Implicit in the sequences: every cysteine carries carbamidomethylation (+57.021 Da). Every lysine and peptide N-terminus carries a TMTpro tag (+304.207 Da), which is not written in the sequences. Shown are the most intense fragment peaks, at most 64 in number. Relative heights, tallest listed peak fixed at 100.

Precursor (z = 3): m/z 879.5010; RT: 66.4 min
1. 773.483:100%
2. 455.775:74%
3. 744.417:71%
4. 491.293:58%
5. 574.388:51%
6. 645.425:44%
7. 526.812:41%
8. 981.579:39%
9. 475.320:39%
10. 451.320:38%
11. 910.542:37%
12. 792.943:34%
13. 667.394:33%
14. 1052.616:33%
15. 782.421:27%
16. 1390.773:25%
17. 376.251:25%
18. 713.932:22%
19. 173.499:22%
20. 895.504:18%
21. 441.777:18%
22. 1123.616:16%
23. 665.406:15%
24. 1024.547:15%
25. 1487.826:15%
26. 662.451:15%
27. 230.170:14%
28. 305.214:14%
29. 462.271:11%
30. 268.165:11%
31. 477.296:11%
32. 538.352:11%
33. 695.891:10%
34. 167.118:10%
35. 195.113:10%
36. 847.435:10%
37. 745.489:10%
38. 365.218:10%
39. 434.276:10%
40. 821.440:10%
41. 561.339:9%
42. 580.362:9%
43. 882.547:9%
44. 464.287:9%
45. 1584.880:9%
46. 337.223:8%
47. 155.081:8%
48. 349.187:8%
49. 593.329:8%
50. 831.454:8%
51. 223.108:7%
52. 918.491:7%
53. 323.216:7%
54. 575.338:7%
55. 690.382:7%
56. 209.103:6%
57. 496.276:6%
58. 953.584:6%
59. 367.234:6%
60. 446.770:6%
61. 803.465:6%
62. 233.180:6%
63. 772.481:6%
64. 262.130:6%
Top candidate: AVVAQHAAPPPGIVEIDSEK
Confidence in the match: 99%
Runners-up: n/a
Modifications: only the fixed ones | Molecular formula: C106[13C]14H196N26[15N]4O35 | Calculated mass: 2635.4830 Da | Explained intensity: 82% | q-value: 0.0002 | From protein: AT-rich interactive domain-containing protein 2 (Arid2, D3ZJU0) | Position in protein: 503-522 | Species: Rattus norvegicus | Measured neutral mass: 2635.481 Da | Stretches of unproven order: P11-I13
Interpreted peaks: 155.08 -> internal PG, 167.12 -> internal PP-CO, 195.11 -> internal PP, 209.10 -> internal HA, 268.17 -> internal PGI, 305.21 -> cleaved tag, 349.19 -> internal PPPG, 365.22 -> internal PPGI, 367.23 -> internal PGIV, 376.25 -> b1, 446.77 -> b6-H2O²⁺, 451.32 -> y1, 455.78 -> b6²⁺, 462.27 -> internal PPPGI, 464.29 -> internal PPGIV, 475.32 -> b2, 491.29 -> b7²⁺, 496.28 -> internal PGIVE, 526.81 -> b8²⁺, 561.34 -> internal PPPGIV, 574.39 -> b3, 575.34 -> b9²⁺, 580.36 -> y2, 593.33 -> internal PPGIVE, 645.43 -> b4, 667.39 -> y3, 695.89 -> y10²⁺, 744.42 -> y11²⁺, 745.49 -> a5, 773.48 -> b5, 782.42 -> y4, 792.94 -> y12²⁺, 882.55 -> a6, 895.50 -> y5, 910.54 -> b6, 953.58 -> a7, 981.58 -> b7, 1024.55 -> y6, 1052.62 -> b8, 1123.62 -> y7, 1390.77 -> y10, 1487.83 -> y11, 1584.88 -> y12

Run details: Material from Rattus norvegicus was analysed. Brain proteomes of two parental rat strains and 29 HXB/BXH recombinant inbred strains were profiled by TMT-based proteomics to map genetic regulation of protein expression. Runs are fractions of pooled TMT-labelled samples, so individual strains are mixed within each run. Sample details: material: whole brain. Enzyme used for proteolysis: trypsin. The spectra come from Orbitrap Fusion, and fragmentation was by HCD.